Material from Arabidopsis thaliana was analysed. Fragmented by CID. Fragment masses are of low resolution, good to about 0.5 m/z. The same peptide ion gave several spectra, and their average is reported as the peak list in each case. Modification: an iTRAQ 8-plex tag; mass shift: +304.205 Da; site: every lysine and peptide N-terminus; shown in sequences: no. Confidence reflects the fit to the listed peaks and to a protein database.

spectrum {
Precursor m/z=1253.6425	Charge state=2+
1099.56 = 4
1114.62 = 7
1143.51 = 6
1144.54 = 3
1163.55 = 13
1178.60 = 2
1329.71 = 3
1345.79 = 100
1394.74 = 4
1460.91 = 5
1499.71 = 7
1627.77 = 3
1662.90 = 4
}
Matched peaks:
1345.79,y10
1460.91,y11
1662.90,y13
1329.71,b10
1499.71,b12
1627.77,b13
1143.51,b8-H2O
Leading candidate: GMFGM[Oxidation]TTDPAAVQELEGK
Confidence: about even
Could also be: GM[Oxidation]FGMTTDPAAVQELEGK [about even]
These differ only in where the modification sits.
Protein's organism: Arabidopsis thaliana